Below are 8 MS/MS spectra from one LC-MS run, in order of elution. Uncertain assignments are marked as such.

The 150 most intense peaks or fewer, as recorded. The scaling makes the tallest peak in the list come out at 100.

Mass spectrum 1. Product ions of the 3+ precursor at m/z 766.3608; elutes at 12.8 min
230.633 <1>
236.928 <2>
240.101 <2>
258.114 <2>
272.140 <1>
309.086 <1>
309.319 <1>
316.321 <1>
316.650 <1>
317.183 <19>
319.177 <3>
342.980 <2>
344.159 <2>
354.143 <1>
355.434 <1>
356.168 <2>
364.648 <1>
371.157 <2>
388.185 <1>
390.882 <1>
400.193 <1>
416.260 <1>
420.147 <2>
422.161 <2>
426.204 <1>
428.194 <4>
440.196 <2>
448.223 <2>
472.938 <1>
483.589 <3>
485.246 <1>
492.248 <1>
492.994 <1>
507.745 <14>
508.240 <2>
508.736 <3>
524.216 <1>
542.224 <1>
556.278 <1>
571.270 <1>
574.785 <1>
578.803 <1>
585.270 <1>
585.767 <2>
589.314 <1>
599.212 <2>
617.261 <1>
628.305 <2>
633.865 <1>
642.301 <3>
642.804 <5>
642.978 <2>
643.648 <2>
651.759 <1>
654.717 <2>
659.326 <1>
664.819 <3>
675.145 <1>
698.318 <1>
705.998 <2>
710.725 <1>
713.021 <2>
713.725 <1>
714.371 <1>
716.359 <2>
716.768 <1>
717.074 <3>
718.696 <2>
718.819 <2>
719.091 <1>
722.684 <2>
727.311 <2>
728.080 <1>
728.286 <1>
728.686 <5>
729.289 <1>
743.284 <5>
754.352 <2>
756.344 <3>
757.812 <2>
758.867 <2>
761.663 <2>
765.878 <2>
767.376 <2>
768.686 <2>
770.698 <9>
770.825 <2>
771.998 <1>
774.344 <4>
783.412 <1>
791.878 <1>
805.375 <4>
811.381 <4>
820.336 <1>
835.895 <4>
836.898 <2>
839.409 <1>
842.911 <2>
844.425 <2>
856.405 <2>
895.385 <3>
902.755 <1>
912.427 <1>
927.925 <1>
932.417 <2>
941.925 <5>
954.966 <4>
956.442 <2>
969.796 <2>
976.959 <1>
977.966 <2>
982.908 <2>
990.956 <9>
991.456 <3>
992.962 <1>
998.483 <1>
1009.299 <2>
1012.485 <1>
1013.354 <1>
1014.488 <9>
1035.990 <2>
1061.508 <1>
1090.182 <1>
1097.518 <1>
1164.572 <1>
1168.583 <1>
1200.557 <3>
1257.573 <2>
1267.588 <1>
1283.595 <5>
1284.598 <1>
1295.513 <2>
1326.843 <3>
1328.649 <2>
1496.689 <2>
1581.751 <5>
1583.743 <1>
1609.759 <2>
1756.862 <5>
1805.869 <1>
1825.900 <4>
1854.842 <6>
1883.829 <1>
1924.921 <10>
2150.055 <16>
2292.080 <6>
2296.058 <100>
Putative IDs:
1. GGP(ox)GSP(ox)GP(ox)KGEKGEP(ox)GGAGADGVP(ox)GK (confidence 35%)
Measured neutral mass: 2296.061 Da
Labelled peaks: 317.183 is y3, 507.745 is y12++, 1014.488 is y12, 990.956 is b23++, 1283.595 is b14, 954.966 is y21-NH3++, 1200.557 is y14, 642.301 is b14++, 664.819 is y15++, 991.456 is b23++ isotope, 932.417 is b22-H2O++, 716.359 is y8, 1496.689 is y17-H2O, 718.819 is b16-NH3++, 1328.649 is y15, 844.425 is y10, 371.157 is int(P(ox)GSP(ox)), 571.270 is y6-NH3, 416.260 is y4, 542.224 is b7, 1097.518 is b12, 659.326 is y7, 524.216 is b7-H2O, 998.483 is y22-NH3++, 354.143 is b5-H2O, 1284.598 is b14 isotope

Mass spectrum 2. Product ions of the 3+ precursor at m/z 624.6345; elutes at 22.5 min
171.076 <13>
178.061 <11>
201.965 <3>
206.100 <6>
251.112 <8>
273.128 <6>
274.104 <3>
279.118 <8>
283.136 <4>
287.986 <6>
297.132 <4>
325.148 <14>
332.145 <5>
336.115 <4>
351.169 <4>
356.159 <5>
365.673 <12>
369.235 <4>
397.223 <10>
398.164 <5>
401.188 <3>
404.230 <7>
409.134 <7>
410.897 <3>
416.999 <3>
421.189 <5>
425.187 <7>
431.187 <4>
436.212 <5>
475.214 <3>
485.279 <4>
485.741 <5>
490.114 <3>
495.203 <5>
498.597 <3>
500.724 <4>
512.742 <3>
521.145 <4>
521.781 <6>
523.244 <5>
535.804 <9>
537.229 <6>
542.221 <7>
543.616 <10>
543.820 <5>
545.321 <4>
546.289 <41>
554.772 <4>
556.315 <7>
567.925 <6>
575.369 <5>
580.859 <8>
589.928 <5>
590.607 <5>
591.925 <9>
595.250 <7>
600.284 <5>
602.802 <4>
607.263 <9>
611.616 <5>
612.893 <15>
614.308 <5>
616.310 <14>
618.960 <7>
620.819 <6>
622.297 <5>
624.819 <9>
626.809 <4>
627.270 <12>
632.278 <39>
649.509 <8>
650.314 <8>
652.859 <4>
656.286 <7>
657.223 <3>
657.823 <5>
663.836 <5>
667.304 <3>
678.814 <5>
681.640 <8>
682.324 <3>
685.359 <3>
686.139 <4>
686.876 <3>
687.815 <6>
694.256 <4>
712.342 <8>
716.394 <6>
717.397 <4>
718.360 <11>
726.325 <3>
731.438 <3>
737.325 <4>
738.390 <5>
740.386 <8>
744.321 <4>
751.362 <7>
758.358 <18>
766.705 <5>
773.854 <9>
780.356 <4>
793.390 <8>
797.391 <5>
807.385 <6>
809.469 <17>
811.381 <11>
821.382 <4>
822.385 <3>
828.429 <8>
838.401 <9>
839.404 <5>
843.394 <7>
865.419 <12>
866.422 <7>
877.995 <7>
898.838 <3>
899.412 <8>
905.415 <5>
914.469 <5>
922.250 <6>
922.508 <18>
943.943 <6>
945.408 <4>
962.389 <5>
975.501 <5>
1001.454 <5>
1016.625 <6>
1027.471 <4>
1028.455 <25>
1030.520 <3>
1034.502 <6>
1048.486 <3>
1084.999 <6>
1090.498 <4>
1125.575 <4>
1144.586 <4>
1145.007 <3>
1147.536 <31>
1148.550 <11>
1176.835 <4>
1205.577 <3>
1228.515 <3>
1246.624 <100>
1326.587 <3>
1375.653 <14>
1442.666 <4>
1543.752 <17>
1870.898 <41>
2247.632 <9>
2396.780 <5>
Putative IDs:
1. GHP(ox)GPP(ox)GPP(ox)GEQGLP(ox)GTAGK (confidence 35%)
Measured neutral mass: 1870.882 Da
Labelled peaks: 546.289 is y6, 632.278 is b7, 1028.455 is b11, 607.263 is b13++, 899.412 is b10, 618.960 is prec-NH3+++, 620.819 is y13++, 716.394 is y8, 356.159 is b8-H2O++, 717.397 is y8 isotope, 1125.575 is y12-H2O, 1326.587 is b14, 1030.520 is y11

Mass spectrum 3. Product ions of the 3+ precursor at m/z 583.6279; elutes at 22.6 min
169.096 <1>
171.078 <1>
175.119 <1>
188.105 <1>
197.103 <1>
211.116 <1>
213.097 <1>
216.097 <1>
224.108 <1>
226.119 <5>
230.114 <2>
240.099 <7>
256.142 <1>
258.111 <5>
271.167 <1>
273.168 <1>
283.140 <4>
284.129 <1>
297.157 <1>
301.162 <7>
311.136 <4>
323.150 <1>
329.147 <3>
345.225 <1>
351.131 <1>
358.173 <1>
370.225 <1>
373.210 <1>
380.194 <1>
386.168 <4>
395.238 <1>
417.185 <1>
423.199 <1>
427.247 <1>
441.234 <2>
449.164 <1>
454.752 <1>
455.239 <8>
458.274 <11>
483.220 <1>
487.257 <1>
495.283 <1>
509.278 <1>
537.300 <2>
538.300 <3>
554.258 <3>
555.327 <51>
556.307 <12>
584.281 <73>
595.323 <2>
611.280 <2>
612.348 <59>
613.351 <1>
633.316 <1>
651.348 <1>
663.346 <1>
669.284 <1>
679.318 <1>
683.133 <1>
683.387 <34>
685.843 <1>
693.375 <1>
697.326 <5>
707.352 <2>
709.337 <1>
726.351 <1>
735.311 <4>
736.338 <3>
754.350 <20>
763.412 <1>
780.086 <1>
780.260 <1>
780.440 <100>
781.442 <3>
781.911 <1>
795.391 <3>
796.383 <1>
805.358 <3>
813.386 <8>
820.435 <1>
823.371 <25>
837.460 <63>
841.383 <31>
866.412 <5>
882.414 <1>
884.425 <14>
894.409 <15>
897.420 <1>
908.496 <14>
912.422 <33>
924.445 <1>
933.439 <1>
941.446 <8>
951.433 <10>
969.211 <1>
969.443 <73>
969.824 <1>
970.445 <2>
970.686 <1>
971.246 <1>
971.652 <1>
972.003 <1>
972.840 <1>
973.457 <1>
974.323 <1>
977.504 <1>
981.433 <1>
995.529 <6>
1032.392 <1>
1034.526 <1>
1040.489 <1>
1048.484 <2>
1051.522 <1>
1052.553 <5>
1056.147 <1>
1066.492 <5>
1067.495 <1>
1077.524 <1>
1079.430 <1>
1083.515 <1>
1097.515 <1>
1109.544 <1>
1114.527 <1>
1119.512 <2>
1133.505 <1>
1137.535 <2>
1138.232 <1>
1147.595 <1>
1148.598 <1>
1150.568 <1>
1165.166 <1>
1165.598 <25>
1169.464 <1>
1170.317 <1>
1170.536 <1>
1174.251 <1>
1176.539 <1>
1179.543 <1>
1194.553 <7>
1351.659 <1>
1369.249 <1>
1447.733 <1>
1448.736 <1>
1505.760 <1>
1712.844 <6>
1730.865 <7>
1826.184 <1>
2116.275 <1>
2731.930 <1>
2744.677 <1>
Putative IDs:
1. RGSPGEP(ox)GSAGPAGPP(ox)GLR (confidence 75%)
Measured neutral mass: 1747.862 Da
Labelled peaks: 780.440 is y8, 969.443 is b11, 837.460 is y9, 612.348 is y6, 555.327 is y5, 683.387 is y7, 912.422 is b10, 841.383 is b9, 823.371 is b9-H2O, 1165.598 is y13, 754.350 is b8, 894.409 is b10-H2O, 908.496 is y10, 884.425 is a10, 458.274 is y4, 951.433 is b11-H2O, 941.446 is a11, 455.239 is b5, 813.386 is a9, 240.099 is int(P(ox)GS-H2O), 1194.553 is b14, 301.162 is b3, 995.529 is y11, 697.326 is b7, 258.111 is int(P(ox)GS), 1052.553 is y12, 226.119 is int(AGP), 1066.492 is b12, 283.140 is int(GPAG), 386.168 is int(P(ox)GSAG), 538.300 is y5-NH3, 329.147 is int(P(ox)GSA), 781.442 is y8 isotope, 736.338 is b8-H2O, 1119.512 is b13-H2O, 595.323 is y6-NH3, 1137.535 is b13, 1048.484 is b12-H2O, 970.445 is b11 isotope, 763.412 is y8-NH3, 726.351 is a8, 679.318 is b7-H2O, 171.078 is int(P(ox)G), 454.752 is y10++, 613.351 is y6 isotope, 820.435 is y9-NH3, 175.119 is y1, 273.168 is a3, 169.096 is int(PA), 284.129 is b6-NH3++, 297.157 is int(AGPA), 345.225 is y3, 216.097 is int(GSA), 483.220 is int(P(ox)GSAGP), 1109.544 is a13, 1176.539 is b14-H2O, 197.103 is b2-NH3, 1147.595 is y13-H2O, 1148.598 is y13-H2O isotope, 1351.659 is y15, 1067.495 is b12 isotope

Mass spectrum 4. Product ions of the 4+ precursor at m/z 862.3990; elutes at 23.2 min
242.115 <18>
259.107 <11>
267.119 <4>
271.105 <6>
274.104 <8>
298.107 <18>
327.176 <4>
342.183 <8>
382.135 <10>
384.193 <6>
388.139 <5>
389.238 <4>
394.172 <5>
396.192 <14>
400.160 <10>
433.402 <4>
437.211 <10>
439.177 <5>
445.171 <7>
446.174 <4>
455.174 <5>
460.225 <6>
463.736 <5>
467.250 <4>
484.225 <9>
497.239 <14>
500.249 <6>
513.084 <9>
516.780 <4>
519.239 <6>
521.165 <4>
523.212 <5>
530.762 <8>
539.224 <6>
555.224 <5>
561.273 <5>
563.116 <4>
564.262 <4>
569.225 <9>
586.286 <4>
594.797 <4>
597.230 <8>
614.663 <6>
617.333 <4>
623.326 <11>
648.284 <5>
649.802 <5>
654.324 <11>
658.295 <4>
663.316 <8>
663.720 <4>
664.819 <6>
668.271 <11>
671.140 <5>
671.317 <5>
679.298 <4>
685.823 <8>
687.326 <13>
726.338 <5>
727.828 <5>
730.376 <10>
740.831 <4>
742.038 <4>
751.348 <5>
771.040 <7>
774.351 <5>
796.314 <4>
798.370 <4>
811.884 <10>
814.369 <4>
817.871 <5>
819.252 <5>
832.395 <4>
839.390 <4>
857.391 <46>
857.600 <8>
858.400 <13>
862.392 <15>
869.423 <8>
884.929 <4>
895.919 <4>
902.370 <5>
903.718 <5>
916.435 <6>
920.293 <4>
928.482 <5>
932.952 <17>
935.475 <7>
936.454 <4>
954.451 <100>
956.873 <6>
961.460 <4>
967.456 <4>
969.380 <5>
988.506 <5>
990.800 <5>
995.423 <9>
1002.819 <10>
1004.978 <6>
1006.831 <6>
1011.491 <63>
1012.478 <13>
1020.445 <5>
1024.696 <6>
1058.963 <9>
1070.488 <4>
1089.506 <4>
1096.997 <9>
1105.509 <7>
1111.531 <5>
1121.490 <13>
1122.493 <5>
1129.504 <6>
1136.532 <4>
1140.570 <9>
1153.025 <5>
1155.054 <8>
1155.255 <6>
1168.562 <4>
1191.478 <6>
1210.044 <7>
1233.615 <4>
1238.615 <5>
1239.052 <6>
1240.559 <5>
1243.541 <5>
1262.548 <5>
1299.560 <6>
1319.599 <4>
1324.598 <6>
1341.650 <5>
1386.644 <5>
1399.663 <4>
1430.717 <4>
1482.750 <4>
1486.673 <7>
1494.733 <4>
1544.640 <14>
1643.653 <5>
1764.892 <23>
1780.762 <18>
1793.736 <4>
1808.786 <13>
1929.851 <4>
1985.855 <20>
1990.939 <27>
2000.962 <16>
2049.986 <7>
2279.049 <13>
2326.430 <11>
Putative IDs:
1. GNSGEP(ox)GAP(ox)GNKGDTGAKGEP(ox)GPAGVQGPP(ox)GPAGEEGK (confidence 30%)
Measured neutral mass: 3445.567 Da
Labelled peaks: 954.451 is y10, 1011.491 is y11, 857.391 is y9, 242.115 is int(P(ox)GA), 2000.962 is y22-H2O, 497.239 is y11-H2O++, 396.192 is int(QGPP(ox)), 858.400 is y9 isotope, 687.326 is y7, 668.271 is b8-H2O, 259.107 is b3, 597.230 is b7-H2O, 274.104 is int(SGE), 1210.044 is b27-NH3++, 445.171 is b5, 519.239 is y5, 561.273 is y12-H2O++, 1238.615 is y13, 726.338 is y8-H2O, 446.174 is b5 isotope, 814.369 is b18++, 839.390 is y9-H2O, 936.454 is y10-H2O

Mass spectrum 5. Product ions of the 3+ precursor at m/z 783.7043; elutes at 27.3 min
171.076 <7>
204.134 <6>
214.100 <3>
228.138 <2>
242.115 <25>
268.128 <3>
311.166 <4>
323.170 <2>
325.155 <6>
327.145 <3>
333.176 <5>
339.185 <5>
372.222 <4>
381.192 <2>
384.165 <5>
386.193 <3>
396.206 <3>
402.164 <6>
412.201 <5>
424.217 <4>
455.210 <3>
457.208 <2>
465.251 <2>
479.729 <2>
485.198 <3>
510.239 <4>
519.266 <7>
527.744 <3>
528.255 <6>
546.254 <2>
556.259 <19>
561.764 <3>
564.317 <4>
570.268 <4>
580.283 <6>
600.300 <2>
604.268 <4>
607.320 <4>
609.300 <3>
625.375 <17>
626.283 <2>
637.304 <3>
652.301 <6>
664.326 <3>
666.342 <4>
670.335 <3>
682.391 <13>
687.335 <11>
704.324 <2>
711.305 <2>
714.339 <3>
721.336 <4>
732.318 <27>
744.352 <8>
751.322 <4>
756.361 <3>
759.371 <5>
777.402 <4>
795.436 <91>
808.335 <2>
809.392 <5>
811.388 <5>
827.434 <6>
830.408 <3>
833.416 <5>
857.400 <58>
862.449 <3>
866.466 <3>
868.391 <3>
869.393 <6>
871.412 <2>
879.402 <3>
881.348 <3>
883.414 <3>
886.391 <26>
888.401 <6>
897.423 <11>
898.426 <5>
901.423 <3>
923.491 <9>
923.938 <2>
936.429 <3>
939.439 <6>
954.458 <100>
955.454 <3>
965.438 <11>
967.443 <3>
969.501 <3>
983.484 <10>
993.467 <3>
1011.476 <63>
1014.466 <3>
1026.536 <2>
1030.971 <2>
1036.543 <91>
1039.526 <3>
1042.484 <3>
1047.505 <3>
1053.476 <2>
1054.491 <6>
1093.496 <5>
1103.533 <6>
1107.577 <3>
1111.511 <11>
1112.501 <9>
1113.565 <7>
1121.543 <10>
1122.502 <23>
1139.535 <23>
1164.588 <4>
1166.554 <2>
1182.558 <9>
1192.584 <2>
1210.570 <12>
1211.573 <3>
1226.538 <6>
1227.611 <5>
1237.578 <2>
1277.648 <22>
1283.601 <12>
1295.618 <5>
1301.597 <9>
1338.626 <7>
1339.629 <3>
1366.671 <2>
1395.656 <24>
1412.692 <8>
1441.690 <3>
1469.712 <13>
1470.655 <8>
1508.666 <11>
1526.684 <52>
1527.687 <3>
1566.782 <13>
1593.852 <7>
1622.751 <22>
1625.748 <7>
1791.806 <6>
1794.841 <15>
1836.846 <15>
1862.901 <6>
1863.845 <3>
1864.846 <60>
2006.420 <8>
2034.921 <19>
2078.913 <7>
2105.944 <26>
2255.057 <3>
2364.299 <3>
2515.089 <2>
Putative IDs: unassigned
Measured neutral mass: 2348.091 Da

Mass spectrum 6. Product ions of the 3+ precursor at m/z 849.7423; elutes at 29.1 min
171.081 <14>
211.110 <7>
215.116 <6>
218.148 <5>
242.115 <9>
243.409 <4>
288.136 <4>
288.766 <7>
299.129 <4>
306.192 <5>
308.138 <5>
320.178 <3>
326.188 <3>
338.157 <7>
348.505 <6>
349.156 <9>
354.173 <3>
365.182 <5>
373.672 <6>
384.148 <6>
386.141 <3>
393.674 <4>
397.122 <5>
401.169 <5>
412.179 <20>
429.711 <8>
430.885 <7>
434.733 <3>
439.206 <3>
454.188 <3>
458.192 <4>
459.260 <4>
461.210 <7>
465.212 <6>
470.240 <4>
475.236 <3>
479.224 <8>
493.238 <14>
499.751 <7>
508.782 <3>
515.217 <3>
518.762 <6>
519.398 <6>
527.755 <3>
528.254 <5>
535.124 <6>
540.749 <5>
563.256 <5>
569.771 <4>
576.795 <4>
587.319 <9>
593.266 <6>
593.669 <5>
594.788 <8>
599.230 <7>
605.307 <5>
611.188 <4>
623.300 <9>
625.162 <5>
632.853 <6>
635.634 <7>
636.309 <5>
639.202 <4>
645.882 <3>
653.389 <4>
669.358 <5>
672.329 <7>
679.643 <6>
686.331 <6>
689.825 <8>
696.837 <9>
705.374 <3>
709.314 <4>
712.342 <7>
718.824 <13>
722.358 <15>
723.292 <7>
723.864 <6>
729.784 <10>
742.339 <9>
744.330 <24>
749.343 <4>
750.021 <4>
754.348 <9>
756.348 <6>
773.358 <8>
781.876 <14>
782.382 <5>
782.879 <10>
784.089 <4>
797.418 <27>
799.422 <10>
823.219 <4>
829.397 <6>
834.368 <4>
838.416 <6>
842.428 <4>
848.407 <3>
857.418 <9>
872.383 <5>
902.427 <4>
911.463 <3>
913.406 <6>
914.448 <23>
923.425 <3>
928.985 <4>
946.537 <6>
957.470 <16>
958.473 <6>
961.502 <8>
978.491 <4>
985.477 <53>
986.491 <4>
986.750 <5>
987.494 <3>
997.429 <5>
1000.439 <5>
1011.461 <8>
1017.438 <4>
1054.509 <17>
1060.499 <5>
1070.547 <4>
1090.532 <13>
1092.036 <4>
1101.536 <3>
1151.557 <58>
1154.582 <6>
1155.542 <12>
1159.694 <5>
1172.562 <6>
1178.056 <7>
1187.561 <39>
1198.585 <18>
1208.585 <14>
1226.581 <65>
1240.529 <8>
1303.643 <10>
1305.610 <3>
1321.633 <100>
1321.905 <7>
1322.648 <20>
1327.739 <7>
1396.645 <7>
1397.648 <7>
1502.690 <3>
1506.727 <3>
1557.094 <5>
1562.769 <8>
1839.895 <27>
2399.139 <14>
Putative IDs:
1. GDRGETGALGAP(ox)GAP(ox)GPP(ox)GSP(ox)GPAGPTGK (confidence 35%)
Measured neutral mass: 2546.205 Da
Labelled peaks: 1321.633 is y15, 1226.581 is b14, 1151.557 is y13, 985.477 is b11, 797.418 is y9, 744.330 is b8, 914.448 is b10, 1322.648 is y15 isotope, 1198.585 is a14, 1054.509 is y12, 957.470 is y23-H2O++, 781.876 is y18++, 493.238 is b11++, 1208.585 is y14, 1155.542 is b13, 1303.643 is y15-H2O, 242.115 is int(GAP(ox)), 857.418 is b9, 696.837 is y16++, 1562.769 is y18, 773.358 is y18-NH3++, 689.825 is b16-H2O++, 1396.645 is b16, 211.110 is int(PP(ox)), 1397.648 is b16 isotope, 518.762 is y12-H2O++, 1172.562 is b27++, 1000.439 is b23-H2O++, 540.749 is b12-H2O++, 782.382 is y18++ isotope, 459.260 is y5, 569.771 is b13-NH3++, 527.755 is y12++, 923.425 is b21-H2O++, 1101.536 is y26-NH3++, 515.217 is b5

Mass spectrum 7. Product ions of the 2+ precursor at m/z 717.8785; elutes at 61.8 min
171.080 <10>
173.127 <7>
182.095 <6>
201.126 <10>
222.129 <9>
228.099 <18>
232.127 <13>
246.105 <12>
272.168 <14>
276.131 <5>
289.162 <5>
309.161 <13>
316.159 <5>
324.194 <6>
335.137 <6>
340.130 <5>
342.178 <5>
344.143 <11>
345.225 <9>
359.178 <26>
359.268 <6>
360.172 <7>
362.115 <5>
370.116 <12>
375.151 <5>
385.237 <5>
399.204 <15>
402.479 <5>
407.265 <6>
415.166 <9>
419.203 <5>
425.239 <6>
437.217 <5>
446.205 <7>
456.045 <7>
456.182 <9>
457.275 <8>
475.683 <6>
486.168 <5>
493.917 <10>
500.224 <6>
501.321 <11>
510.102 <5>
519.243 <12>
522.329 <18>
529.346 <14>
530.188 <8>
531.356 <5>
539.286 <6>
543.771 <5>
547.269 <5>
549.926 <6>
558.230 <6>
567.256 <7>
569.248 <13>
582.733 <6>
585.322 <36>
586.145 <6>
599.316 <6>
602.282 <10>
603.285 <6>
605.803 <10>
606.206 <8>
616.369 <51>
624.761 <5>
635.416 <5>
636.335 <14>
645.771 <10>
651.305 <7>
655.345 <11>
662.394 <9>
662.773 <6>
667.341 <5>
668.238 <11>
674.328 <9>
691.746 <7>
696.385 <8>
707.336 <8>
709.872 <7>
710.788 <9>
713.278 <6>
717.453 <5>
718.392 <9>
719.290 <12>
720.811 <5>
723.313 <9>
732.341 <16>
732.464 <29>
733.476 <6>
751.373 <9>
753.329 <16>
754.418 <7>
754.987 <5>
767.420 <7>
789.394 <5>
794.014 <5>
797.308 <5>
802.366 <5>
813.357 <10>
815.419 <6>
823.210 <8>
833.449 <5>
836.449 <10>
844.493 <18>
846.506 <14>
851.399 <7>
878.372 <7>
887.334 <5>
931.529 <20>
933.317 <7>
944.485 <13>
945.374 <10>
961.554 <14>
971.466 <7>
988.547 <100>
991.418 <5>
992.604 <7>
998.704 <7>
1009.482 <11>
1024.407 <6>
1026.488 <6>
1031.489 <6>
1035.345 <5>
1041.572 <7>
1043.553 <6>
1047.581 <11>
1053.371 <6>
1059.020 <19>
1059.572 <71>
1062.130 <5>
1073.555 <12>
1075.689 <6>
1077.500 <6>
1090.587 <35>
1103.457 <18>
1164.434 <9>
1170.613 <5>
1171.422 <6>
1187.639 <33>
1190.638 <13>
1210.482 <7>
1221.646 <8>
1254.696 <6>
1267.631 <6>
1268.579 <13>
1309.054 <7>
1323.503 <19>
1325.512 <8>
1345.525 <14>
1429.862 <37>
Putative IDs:
1. GSTVEDNPLYVLK (confidence 85%)
Intensity explained: 10%
Cleavages seen: 8 of 12
Measured neutral mass: 1433.742 Da
Residues whose order the peaks leave open: G1-T3, V11-K13
Labelled peaks: 1090.587 is y9, 732.464 is y6, 522.329 is y4, 228.099 is b3-H2O, 961.554 is y8, 846.506 is y7, 1073.555 is y9-NH3, 246.105 is b3, 359.268 is y3, 635.416 is y5

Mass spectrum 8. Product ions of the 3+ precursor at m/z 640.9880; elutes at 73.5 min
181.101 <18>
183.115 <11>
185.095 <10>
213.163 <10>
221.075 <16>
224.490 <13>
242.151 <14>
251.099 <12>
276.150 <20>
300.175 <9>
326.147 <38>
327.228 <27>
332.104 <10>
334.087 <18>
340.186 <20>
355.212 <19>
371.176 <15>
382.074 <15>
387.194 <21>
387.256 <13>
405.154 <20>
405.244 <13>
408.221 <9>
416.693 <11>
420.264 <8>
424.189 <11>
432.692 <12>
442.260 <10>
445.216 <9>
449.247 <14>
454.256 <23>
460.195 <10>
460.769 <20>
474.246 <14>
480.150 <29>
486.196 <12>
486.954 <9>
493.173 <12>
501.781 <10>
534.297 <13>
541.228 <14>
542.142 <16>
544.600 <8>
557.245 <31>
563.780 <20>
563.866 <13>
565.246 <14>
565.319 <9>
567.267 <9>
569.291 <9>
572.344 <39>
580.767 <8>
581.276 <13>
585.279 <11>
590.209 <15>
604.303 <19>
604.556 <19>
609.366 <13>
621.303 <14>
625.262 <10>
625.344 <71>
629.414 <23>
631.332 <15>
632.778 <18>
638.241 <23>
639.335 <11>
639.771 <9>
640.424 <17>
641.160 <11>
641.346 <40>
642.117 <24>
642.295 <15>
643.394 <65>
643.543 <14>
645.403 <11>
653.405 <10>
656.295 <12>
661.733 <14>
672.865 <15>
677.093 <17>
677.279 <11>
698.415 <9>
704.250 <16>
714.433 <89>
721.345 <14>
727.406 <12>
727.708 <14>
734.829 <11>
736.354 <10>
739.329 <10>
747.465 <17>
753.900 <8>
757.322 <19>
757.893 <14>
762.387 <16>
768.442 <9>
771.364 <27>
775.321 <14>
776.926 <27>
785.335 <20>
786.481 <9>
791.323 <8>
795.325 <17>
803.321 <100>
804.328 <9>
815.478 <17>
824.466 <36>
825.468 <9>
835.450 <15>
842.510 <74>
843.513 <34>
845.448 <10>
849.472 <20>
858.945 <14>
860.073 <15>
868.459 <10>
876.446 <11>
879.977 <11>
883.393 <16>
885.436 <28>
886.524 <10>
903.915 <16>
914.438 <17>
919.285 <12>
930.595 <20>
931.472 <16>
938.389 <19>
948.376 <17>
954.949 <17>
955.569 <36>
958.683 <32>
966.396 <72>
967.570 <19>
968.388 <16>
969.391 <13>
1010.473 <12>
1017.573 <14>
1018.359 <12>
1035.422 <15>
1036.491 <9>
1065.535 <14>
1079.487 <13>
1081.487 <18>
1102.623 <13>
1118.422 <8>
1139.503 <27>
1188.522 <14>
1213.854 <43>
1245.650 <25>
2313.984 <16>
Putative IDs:
1. MAGP(ox)SEDVYLQAANALVR (confidence 50%)
2. M(ox)AGPSEDVYLQAANALVR (confidence 40%)
Measured neutral mass: 1919.942 Da
Labelled peaks (top candidate): 803.321 is b8, 714.433 is y7, 966.396 is b9, 643.394 is y6, 572.344 is y5, 955.569 is y9, 948.376 is b9-H2O, 704.250 is b7, 609.366 is y11++, 1079.487 is b10, 460.195 is b5, 804.328 is b8 isotope

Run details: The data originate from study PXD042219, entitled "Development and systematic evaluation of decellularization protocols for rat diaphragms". Sample species: Rattus norvegicus. The study compares decellularization protocols for rat diaphragms using 1% or 0.1% sodium dodecyl sulfate or 4% sodium deoxycholate, applied by orbital shaking or retrograde perfusion through the vena cava. Decellularized matrices were assessed by DNA quantification, biomechanics, histology, electron microscopy and proteomics. The protein sample was treated with trypsin for digestion. Acquired on impact II.